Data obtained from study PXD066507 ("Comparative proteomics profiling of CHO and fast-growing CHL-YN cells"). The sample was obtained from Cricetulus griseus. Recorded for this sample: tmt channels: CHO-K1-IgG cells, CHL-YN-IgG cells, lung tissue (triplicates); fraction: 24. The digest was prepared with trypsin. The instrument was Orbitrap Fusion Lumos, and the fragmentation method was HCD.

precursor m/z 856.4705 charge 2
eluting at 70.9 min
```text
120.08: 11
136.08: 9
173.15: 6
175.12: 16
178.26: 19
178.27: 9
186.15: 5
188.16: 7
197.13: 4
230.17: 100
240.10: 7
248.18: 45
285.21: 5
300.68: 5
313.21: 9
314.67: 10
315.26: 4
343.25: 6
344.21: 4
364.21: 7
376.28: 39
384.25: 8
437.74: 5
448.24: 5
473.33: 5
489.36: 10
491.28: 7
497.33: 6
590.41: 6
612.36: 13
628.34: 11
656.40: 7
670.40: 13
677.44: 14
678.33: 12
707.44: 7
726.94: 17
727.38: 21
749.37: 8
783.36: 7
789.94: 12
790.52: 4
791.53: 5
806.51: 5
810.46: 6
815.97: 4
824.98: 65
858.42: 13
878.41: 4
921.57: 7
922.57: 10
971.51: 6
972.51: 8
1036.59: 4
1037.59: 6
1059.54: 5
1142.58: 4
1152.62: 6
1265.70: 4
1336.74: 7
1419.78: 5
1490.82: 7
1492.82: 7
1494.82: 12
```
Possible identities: {"[+229.1629]-M[+15.9949]ALDDMISTLK[+229.1629]": "highly likely, 90%"}
Chemical formula: C68[13C]8H132N14[15N]2O23S2
Explained intensity: 35%
Bond coverage: 8 of 10
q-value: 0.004
Protein: T-complex protein 1 subunit gamma (Cct3, G3HG83)
Protein positions: 128-138
Organism: Cricetulus griseus
Residues whose order the peaks leave open: M1-A2, L3-D4
Ion assignments: 230.17 cleaved tag; 376.28 y1; 727.38 b5-CH4SO; 677.44 y4; 612.36 b4-CH4SO; 858.42 b6-CH4SO; 489.36 y2; 384.25 b2-CH4SO; 921.57 y6; 497.33 b3-CH4SO; 971.51 b7-CH4SO; 590.41 y3; 448.24 b2; 1036.59 y7; 790.52 y5